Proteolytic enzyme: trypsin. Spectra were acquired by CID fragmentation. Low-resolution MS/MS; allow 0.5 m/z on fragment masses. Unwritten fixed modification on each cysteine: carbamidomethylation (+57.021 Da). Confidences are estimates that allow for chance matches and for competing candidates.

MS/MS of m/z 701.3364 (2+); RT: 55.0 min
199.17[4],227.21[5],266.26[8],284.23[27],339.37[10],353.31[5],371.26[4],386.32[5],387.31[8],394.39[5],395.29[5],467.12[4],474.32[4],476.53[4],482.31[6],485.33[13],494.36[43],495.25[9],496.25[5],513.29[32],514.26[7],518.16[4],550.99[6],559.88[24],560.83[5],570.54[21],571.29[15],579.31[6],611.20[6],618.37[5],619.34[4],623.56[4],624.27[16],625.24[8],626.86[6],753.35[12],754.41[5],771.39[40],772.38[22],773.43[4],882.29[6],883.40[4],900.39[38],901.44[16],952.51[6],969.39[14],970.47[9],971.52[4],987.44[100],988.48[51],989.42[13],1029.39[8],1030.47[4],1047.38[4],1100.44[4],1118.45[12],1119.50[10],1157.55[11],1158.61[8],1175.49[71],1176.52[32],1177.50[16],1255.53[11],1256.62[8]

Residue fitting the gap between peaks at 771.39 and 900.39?
The distance between the peaks is 129.00, which fits the residue mass of glutamate (E), 129.04.

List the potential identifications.
LLGMSEEETQHK (confidence 99%)

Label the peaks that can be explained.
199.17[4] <a2>,227.21[5] <b2>,266.26[8] <b3-H2O or y2-H2O>,284.23[27] <b3 or y2>,339.37[10] <none>,353.31[5] <none>,371.26[4] <none>,386.32[5] <y6++>,387.31[8] <a4>,394.39[5] <none>,395.29[5] <y3-NH3>,467.12[4] <none>,474.32[4] <a5>,476.53[4] <none>,482.31[6] <none>,485.33[13] <y8-H2O++ or b5-NH3>,494.36[43] <y8++>,495.25[9] <none>,496.25[5] <none>,513.29[32] <y4>,514.26[7] <y4 iso1>,518.16[4] <none>,550.99[6] <none>,559.88[24] <y9++>,560.83[5] <none>,570.54[21] <none>,571.29[15] <none>,579.31[6] <none>,611.20[6] <none>,618.37[5] <none>,619.34[4] <none>,623.56[4] <none>,624.27[16] <y5-H2O>,625.24[8] <none>,626.86[6] <none>,753.35[12] <y6-H2O>,754.41[5] <none>,771.39[40] <y6>,772.38[22] <y6 iso1>,773.43[4] <none>,882.29[6] <none>,883.40[4] <none>,900.39[38] <y7>,901.44[16] <y7 iso1>,952.51[6] <none>,969.39[14] <y8-H2O>,970.47[9] <y8-H2O iso1>,971.52[4] <none>,987.44[100] <y8>,988.48[51] <y8 iso1>,989.42[13] <none>,1029.39[8] <none>,1030.47[4] <none>,1047.38[4] <none>,1100.44[4] <none>,1118.45[12] <y9 or b10>,1119.50[10] <none>,1157.55[11] <y10-H2O>,1158.61[8] <y10-H2O iso1>,1175.49[71] <y10>,1176.52[32] <y10 iso1>,1177.50[16] <none>,1255.53[11] <b11>,1256.62[8] <b11 iso1>

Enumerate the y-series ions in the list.
y4, y6, y7, y8, y9 and y10.

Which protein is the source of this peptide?
Aspartate--tRNA(Asp/Asn) ligase (aspS, Q6MI59, Bdellovibrio bacteriovorus), residues 547 to 558.

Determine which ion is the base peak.
The ion observed at m/z 987.44 is y8. It represents the last 8 residues (SEEETQHK), charge 1+.